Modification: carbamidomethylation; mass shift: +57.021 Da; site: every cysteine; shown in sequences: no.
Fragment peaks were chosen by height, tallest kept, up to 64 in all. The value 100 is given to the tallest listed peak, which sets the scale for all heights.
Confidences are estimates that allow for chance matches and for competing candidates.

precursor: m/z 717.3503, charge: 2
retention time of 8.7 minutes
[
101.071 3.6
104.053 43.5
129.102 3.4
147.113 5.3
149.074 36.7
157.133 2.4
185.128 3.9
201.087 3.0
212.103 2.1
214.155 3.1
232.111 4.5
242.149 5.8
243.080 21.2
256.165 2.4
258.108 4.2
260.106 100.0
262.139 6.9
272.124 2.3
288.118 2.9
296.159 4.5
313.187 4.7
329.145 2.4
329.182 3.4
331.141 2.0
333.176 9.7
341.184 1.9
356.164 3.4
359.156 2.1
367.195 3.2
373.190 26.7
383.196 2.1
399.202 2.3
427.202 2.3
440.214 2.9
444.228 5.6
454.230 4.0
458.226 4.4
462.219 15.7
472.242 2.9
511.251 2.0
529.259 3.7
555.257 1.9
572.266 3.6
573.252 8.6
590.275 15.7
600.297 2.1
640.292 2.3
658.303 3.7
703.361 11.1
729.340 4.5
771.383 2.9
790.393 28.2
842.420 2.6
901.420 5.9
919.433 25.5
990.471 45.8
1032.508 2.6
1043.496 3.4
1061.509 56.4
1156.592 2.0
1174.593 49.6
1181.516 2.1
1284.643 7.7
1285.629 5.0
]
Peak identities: y(1) 147.113 | y(2) 262.139 | y(3) 333.176 | y(4) 462.219 | y(5) 590.275 | y(6) 703.361 | y(7) 790.393 | y(8) 919.433 | y(9) 990.471 | y(10) 1061.509 | y(11) 1174.593 | b(2) 260.106 | b(3) 373.190 | b(4) 444.228 | y(1)-H2O 129.102 | y(5)-H2O 572.266 | y(5)-NH3 573.252 | y(8)-H2O 901.420 | y(10)-H2O 1043.496 | y(11)-H2O 1156.592 | y(12)-H2O 1284.643 | y(12)-NH3 1285.629 | b(2)-NH3 243.080 | b(3)-NH3 356.164 | b(4)-NH3 427.202 | a(2) 232.111 | int LA-CO 157.133 | int LA 185.128 | int AE 201.087 | int QL-CO 214.155 | int QL 242.149 | int LAA 256.165 | int QE 258.108 | int AAE 272.124 | int AES 288.118 | int QLA 313.187 | int QEA 329.145 | int SLQ 329.182 | int AAES 359.156 | int ESLQ 458.226 | Imm-Q 101.071 | Imm-M 104.053
Sequences that fit:
  MQLAAESLQEADK, probability 0.99
Molecular formula: C59H100N16O23S; Bonds covered: 11 of 12

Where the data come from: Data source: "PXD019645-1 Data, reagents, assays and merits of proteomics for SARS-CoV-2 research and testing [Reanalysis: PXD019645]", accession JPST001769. Digestion was done with trypsin. Tandem mass spectra were obtained on Orbitrap Fusion Lumos.